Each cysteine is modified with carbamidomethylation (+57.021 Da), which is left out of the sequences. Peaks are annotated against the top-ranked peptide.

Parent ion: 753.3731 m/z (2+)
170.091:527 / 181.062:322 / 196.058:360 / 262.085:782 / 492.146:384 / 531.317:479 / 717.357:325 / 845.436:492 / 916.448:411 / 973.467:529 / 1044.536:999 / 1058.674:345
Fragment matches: y4 (531.317), y7 +QAD (845.436), y9 +AQ (1044.536), b2 +NM[Oxidation] (262.085)
Peptide: NM[Oxidation]SIAQQADEVRK
Reliability: 90%
Mods: oxidation on M2; Precursor mass error: +0.8 ppm; Share of listed intensity explained: 46%; Taxon: Streptococcus pneumoniae; Measured neutral mass: 1504.732 Da; Residues whose order the peaks leave open: N1-M2, S3-I4, A5-Q6, Q7-D9, E10-K13

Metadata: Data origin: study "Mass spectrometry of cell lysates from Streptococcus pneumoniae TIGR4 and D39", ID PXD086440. The study's record names Streptococcus pneumoniae TIGR4 and Streptococcus pneumoniae D39. Sample conditions: strain: D39; genotype: wild type; material: cell lysate; extract: size-exclusion fractions 4-5, >10 kDa, SDS-PAGE band. Proteolytic enzyme: trypsin. The data come from Q Exactive HF.